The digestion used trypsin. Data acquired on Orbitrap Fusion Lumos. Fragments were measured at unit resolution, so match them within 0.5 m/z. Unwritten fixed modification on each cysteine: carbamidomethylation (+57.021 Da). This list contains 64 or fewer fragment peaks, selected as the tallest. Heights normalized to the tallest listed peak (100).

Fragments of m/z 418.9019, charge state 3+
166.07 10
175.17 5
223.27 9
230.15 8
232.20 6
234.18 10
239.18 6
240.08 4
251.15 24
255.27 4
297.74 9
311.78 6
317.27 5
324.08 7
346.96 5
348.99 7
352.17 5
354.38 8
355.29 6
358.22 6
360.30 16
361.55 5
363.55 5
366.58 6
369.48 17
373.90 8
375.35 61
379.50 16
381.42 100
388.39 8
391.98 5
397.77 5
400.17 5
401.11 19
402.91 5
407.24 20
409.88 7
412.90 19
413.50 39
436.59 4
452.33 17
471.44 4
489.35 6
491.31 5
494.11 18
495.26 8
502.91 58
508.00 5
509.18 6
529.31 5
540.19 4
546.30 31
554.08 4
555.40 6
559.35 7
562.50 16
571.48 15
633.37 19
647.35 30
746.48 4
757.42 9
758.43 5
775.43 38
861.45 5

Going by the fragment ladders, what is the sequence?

Precursor neutral mass is 1253.684 Da (m/z 418.9019, charge state 3+).

y series, reading in from the C-terminus, initial value water plus a proton (19.018):
y1 175.17: +156.15 = R
y2 232.20: +57.03 = G
y3 360.30: +128.10 = K/Q
y4 489.35: +129.05 = E
y5 546.30: +56.95 = G
y6 647.35: +101.05 = T
y7 775.43: +128.08 = K/Q
From the last y ion to the intact peptide (MH+): 479.26 = residues not identified by this step

b-ion ladder, read starting at the N-terminus, from a single proton (1.007):
b2 251.15: +250.14 = tentatively H + L/I, or S + Y, order unknown
b3 352.17: +101.02 = T

b 352.17 plus y 775.43 differs from the neutral mass plus two protons by 128.10 = K/Q

Together the steps give [250.14 Da]T(K/Q)(K/Q)TGE(K/Q)GR, with each open stretch written as its mass.

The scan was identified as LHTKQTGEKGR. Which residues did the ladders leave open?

250.14: LH, 250.143 by calculation
Total: 1253.684 Da calculated, 1253.684 Da from the precursor.

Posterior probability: 99%
Peak assignments: 175.17 [y1]; 232.20 [y2]; 360.30 [y3]; 489.35 [y4]; 546.30 [y5]; 647.35 [y6]; 775.43 [y7]; 388.39 [y7(2+)]; 502.91 [y9(2+)]; 571.48 [y10(2+)]; 381.42 [y10(3+)]; 251.15 [b2]; 352.17 [b3]; 529.31 [y5-NH3]; 757.42 [y7-H2O]; 562.50 [y10-H2O(2+)]; 452.33 [y8(2+) or a4]; 412.90 [prec-H2O(3+)]